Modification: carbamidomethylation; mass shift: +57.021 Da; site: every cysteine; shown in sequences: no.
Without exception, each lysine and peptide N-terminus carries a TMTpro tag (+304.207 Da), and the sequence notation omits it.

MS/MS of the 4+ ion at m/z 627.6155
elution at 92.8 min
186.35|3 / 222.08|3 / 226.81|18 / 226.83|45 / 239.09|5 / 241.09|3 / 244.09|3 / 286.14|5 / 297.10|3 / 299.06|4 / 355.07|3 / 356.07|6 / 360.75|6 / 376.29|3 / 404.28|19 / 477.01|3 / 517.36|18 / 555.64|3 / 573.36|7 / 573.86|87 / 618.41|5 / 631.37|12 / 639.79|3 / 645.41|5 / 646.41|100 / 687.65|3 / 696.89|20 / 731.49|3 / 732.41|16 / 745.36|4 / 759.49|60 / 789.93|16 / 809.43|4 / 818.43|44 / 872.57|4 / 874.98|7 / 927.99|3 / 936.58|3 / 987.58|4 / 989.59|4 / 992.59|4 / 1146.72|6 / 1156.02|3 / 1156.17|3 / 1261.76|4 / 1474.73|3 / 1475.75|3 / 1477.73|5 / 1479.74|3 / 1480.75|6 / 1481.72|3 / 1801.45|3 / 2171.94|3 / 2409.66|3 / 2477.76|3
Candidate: VIEIIGDAMDPLTDLKR, probability 0.99
Theoretical neutral mass: 2506.4326 Da
Precursor error: +0.1 ppm
Bond coverage: 12 of 16
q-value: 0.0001
Organism: Bdellovibrio bacteriovorus
Measured neutral mass: 2506.433 Da
Order not fixed by the main ion series: P11-L12, T13-D14, L15-R17
Ions assigned: int(GDA) = 244.09; int(IGD) = 286.14; y3²⁺ = 360.75; a1 = 376.29; b1 = 404.28; b2 = 517.36; y7²⁺ = 573.86; a3 = 618.41; y8²⁺ = 631.37; b3 = 646.41; y9²⁺ = 696.89; a4 = 731.49; y10²⁺ = 732.41; b4 = 759.49; y11²⁺ = 789.93; y12-H2O²⁺ = 809.43; y12²⁺ = 818.43; b5 = 872.57; y13²⁺ = 874.98; y5 = 936.58; y7 = 1146.72

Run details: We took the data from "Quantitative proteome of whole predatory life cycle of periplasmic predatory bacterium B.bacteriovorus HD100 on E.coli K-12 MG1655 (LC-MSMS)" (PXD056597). The origin of the sample is Bdellovibrio bacteriovorus HD100. Recorded for this sample: strain: HD100 and K-12 MG1655; material: cell pellet; genotype: wild type; medium: Ca/HEPES buffer. Protease used: trypsin. The mass spectrometer was Orbitrap Fusion Lumos.